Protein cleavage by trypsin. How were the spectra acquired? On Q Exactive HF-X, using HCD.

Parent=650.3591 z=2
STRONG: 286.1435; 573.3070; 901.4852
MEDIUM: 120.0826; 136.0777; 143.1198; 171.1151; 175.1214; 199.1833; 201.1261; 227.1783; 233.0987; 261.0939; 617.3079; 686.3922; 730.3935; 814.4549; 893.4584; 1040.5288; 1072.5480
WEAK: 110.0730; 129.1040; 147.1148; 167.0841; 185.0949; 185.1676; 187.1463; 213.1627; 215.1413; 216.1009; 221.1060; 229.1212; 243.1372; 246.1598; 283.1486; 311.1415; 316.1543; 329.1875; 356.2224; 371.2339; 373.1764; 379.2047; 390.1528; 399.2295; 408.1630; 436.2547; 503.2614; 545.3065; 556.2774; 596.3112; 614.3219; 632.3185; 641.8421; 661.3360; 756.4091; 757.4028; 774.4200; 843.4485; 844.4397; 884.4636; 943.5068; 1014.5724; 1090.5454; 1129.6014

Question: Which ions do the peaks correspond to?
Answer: 175.1214 (y1); 573.3070 (y5); 686.3922 (y6); 814.4549 (y7); 901.4852 (y8); 1014.5724 (y9); 1129.6014 (y10); 171.1151 (b2); 286.1435 (b3); 399.2295 (b4); 614.3219 (b6); 556.2774 (y5-17); 884.4636 (y8-17); 596.3112 (b6-18); 143.1198 (a2); 371.2339 (a4); 641.8421 (precursor-17^2); 201.1261 (internal IS); 216.1009 (internal SQ); 229.1212 (internal ID); 316.1543 (internal DIS); 329.1875 (internal ISQ)

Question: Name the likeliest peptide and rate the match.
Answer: GIDISQIPATER, probability 99%

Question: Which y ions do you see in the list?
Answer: y1, y5, y6, y7, y8, y9 and y10.

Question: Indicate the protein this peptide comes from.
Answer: Pyridoxal 5'-phosphate synthase subunit PdxS (pdxS, A0AAW9K287, Carnobacterium maltaromaticum), residues 279 to 290.

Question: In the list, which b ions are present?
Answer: b2, b3, b4 and b6.

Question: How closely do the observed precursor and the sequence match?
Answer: From the calculated m/z, 650.3488, an error of +15.9 ppm follows.